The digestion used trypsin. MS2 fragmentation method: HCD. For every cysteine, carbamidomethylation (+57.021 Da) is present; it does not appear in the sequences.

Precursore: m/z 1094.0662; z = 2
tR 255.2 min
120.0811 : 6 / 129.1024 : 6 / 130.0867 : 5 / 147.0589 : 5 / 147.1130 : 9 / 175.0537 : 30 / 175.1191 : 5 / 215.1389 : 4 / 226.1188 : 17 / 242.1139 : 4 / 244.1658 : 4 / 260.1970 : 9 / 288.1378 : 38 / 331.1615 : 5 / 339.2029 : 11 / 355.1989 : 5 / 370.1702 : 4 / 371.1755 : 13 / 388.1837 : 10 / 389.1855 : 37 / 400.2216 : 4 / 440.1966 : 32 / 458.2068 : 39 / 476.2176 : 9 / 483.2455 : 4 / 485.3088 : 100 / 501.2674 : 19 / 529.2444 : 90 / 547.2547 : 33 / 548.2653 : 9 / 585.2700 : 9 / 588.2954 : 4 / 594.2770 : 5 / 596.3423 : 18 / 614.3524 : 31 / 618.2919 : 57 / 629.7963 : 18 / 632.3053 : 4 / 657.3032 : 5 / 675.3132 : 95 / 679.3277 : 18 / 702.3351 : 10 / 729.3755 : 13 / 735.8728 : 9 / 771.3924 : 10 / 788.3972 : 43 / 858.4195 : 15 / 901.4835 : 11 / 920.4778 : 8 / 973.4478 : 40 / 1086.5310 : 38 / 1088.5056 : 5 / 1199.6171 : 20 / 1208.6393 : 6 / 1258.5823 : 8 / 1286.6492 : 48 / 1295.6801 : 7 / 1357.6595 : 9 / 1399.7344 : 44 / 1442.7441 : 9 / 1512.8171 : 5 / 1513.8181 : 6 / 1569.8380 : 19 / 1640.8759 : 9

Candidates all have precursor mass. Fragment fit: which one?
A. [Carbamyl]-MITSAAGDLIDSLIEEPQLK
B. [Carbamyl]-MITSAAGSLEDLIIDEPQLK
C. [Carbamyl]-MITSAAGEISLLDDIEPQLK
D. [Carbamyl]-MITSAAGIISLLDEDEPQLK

Select D ([Carbamyl]-MITSAAGIISLLDEDEPQLK). b and y ion matches: 14 for A, 15 for B, 14 for C and 23 for D.

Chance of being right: 99%
Ions assigned:
y1-H2O	129.1024
y1-NH3	130.0867
a1	147.0589
y1	147.1130
b1	175.0537
internal IT	215.1389
internal PQ	226.1188
y2	260.1970
b2	288.1378
internal TSAA	331.1615
internal PQL	339.2029
b3-H2O	371.1755
b3	389.1855
b4-H2O	458.2068
b4	476.2176
y4	485.3088
b5-H2O	529.2444
b5	547.2547
y5-H2O	596.3423
y5	614.3524
b6	618.2919
b7-H2O	657.3032
b7	675.3132
y6	729.3755
b8	788.3972
y7	858.4195
b9	901.4835
y8	973.4478
y9	1086.5310
y10	1199.6171
y11	1286.6492
y12	1399.7344
y13	1512.8171
y13 M+1	1513.8181
y14	1569.8380
y15	1640.8759